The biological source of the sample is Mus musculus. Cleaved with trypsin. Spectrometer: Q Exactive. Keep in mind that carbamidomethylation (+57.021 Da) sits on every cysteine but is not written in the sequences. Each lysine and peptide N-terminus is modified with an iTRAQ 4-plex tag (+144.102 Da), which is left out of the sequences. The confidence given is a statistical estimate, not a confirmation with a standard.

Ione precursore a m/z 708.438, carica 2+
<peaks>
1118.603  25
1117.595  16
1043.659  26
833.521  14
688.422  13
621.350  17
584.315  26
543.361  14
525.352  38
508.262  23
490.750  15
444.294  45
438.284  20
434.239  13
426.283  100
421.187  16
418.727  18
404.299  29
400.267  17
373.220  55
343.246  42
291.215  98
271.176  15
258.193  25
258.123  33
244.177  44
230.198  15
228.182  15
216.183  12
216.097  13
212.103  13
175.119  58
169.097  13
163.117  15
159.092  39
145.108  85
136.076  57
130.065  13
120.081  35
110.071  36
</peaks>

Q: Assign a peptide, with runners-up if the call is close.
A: LDPINTTLLK
P(correct): 99%

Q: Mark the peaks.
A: 291.22 (y1+); 404.30 (y2+); 833.52 (y6+); 1043.66 (y8+); 258.19 (b1+); 373.22 (b2+); 230.20 (a1+); 145.11 (cleaved tag)

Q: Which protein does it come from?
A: Protein NDRG3 (Ndrg3, Q9QYF9), residues 277 to 286.